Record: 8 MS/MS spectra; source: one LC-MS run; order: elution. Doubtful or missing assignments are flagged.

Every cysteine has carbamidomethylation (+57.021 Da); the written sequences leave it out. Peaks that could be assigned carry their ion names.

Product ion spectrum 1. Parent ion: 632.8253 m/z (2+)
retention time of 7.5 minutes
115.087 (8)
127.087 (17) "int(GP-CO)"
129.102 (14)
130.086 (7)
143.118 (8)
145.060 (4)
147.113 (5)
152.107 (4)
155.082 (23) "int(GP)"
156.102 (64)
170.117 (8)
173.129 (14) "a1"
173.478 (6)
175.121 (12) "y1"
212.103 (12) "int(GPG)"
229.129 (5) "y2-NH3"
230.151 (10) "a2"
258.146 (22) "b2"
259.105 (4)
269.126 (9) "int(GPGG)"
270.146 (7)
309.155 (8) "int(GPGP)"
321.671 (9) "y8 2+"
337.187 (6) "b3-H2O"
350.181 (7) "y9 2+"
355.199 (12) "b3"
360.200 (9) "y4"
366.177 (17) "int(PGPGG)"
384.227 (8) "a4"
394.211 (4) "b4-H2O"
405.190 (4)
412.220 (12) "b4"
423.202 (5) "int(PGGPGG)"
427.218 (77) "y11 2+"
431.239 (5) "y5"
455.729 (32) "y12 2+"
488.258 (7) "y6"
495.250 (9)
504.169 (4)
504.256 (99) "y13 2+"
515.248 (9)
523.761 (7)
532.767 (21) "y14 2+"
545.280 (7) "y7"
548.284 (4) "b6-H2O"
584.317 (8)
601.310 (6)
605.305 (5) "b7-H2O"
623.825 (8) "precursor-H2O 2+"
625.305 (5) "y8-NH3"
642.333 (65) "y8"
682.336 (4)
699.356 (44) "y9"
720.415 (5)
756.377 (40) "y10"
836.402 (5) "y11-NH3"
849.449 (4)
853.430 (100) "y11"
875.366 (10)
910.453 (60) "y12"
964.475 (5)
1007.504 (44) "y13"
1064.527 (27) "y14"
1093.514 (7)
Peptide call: K(lac)GPGPGGPGGAGGAR
Estimated confidence: 90%
Lower-ranked matches: -

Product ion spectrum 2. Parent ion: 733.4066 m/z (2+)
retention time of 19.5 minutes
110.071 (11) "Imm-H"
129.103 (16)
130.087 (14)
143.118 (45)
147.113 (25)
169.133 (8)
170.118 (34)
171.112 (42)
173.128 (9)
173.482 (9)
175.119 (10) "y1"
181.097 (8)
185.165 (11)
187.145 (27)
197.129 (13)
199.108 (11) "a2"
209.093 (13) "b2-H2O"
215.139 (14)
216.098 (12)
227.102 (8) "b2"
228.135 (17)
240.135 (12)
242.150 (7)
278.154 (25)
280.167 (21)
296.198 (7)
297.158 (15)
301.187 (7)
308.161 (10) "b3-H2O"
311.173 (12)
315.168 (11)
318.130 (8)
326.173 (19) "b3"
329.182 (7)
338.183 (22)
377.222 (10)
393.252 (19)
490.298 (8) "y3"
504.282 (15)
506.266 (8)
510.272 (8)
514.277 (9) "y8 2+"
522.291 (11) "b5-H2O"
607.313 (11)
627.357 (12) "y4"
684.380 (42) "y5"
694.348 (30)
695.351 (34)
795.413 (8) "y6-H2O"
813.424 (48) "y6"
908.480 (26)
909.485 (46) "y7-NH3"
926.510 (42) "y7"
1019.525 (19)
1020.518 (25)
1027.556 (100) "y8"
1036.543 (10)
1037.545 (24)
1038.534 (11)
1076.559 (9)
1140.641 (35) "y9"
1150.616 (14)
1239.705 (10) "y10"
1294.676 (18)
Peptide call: EPVITLEGHTK(hib)R
Estimated confidence: 90%
Lower-ranked matches: -

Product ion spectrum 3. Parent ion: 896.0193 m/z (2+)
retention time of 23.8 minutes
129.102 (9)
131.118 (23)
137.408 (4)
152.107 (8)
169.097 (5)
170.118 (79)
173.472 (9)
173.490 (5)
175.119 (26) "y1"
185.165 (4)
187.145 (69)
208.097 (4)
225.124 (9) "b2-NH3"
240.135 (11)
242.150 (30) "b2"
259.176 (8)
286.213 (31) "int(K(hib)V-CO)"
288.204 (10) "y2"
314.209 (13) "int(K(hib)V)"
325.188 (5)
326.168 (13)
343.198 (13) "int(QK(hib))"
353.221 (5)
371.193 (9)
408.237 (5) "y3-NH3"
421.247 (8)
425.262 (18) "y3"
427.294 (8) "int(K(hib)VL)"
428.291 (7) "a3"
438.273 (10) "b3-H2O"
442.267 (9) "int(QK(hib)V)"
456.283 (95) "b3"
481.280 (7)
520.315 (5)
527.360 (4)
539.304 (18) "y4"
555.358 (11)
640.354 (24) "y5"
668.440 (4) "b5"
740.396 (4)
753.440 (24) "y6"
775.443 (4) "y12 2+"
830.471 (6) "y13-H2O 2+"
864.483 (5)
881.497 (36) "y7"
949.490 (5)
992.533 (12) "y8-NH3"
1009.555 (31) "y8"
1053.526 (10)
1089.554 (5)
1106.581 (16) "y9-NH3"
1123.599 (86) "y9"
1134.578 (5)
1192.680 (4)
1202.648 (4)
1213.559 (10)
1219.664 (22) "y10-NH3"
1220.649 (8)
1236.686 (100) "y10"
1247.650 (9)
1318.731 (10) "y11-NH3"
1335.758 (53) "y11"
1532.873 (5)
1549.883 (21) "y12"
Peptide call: LQK(hib)VLNQQLTNHIR
Estimated confidence: 90%
Lower-ranked matches: -

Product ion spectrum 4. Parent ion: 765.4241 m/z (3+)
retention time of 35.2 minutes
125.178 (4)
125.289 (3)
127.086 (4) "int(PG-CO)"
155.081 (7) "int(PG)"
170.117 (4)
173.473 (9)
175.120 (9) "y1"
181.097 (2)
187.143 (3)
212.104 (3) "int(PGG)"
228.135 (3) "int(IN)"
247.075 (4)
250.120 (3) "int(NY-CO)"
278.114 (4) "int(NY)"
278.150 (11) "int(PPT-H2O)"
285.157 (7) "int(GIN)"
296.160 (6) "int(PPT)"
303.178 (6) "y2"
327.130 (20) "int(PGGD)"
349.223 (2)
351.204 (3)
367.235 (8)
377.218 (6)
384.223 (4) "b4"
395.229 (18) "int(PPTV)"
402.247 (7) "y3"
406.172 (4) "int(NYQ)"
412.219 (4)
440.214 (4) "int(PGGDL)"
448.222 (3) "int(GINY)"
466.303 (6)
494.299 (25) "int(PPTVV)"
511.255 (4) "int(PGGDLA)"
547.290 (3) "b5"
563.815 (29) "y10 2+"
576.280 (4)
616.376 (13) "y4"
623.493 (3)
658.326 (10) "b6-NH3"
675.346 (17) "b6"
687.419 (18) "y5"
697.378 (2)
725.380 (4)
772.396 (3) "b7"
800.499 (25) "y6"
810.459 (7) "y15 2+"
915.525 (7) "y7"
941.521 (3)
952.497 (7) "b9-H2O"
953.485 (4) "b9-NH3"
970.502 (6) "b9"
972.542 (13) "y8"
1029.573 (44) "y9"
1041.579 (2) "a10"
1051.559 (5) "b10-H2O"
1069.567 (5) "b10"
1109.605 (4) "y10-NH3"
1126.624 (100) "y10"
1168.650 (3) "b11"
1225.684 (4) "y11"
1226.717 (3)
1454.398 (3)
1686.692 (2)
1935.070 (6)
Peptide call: VGINYQPPTVVPGGDLAK(hib)VQR
Estimated confidence: 90%
Lower-ranked matches: -

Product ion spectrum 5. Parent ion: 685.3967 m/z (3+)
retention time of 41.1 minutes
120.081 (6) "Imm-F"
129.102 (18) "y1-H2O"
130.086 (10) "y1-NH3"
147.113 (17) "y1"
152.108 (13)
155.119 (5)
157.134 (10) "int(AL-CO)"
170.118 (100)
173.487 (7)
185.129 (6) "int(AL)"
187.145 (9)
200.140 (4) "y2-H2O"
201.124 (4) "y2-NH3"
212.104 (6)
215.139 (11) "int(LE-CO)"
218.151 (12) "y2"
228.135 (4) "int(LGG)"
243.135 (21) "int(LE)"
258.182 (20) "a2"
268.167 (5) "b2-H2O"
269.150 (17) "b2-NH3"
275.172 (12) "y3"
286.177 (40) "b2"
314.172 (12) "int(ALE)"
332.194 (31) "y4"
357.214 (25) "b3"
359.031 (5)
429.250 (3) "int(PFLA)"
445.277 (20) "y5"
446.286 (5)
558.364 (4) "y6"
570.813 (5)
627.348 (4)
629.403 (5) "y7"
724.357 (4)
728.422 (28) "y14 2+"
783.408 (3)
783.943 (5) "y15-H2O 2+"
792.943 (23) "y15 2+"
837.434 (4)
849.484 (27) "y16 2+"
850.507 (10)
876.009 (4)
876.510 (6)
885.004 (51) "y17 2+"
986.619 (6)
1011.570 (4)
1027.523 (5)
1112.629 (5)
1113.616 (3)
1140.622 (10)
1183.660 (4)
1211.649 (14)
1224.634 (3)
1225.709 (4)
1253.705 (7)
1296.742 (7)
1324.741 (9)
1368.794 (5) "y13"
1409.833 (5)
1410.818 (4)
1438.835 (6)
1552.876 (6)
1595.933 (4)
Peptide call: AK(hib)ALESPERPFLAILGGAK
Estimated confidence: 90%
Lower-ranked matches: -

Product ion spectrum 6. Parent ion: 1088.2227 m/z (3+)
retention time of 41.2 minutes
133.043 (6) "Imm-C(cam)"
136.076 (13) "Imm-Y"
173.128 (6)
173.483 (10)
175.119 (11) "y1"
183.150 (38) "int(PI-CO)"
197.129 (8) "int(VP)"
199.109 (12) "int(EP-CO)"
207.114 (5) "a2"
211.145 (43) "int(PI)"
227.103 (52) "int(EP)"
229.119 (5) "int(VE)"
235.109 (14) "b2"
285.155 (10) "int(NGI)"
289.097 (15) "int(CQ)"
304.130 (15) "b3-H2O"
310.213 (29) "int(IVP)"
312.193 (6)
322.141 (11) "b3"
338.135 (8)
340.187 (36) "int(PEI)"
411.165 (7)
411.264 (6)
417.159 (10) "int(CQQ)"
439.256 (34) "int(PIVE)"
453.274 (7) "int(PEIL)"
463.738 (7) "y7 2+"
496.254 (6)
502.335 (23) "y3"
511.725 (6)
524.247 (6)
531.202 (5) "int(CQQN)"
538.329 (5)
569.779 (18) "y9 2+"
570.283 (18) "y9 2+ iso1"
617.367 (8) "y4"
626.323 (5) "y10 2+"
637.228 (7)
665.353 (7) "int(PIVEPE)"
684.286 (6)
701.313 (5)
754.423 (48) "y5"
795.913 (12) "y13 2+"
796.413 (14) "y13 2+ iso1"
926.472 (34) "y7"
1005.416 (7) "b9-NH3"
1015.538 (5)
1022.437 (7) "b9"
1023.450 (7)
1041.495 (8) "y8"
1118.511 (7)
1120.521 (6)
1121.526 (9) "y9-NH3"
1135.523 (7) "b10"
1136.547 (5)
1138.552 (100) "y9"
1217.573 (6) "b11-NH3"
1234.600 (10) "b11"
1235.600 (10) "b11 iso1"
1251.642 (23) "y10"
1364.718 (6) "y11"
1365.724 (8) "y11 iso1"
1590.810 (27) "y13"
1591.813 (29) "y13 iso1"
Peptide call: YASICQQNGIVPIVEPEILPDGDHDLK(hib)R
Estimated confidence: 90%
Lower-ranked matches: -

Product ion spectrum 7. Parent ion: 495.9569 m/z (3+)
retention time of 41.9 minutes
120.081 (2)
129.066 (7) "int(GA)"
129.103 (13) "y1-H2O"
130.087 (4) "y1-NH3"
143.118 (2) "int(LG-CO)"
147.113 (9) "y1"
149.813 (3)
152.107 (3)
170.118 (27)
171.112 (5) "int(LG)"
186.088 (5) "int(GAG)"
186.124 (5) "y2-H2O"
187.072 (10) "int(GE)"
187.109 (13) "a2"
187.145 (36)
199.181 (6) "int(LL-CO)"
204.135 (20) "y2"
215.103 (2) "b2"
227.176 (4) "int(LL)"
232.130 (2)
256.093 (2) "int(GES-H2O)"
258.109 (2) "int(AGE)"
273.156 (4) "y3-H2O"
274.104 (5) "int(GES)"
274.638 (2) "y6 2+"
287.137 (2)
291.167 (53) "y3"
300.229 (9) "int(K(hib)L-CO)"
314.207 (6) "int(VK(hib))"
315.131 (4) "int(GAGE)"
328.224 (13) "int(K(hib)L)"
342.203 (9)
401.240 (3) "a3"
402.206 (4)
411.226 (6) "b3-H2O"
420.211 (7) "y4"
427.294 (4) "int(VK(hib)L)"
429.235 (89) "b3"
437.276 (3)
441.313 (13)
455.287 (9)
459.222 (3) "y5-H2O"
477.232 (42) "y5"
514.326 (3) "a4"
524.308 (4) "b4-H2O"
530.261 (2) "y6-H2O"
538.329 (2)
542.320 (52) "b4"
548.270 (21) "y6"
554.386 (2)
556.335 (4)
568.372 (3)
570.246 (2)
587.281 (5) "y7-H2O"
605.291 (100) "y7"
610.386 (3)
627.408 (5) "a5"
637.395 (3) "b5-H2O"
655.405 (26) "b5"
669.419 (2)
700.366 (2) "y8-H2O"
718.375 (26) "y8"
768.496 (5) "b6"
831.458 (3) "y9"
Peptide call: DVK(hib)LLLLGAGESGK
Estimated confidence: 90%
Lower-ranked matches: -

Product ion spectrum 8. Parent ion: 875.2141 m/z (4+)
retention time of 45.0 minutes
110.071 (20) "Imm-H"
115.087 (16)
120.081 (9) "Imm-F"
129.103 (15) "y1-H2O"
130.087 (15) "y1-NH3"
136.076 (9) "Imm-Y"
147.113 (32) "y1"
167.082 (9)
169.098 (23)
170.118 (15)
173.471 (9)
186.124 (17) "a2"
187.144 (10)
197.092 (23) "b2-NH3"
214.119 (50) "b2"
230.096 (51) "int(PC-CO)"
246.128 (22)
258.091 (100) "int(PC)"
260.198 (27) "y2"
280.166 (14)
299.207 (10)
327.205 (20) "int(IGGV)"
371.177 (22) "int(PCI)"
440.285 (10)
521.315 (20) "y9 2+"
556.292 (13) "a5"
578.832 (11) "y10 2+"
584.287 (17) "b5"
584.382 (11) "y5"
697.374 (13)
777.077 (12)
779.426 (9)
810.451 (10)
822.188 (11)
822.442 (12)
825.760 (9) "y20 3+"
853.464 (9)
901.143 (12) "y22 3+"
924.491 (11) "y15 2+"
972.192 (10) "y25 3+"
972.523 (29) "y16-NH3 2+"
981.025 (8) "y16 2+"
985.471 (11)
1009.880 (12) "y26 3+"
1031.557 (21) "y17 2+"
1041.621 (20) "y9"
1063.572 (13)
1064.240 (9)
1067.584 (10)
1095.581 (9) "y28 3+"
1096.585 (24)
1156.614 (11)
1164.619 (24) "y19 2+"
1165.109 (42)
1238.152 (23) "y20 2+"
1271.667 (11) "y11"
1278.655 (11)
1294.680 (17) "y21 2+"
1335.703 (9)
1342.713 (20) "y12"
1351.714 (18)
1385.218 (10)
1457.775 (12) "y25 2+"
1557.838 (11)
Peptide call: VNPCIGGVILFHETLYQK(hib)ADDGRPFPQVIK
Estimated confidence: 80%
Lower-ranked matches: -

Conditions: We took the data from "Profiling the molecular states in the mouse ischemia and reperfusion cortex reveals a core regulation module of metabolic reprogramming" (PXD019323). Taxonomy: Mus musculus. Digestion enzyme: trypsin. The measurements used Q Exactive Plus as the mass spectrometer and HCD for fragmentation.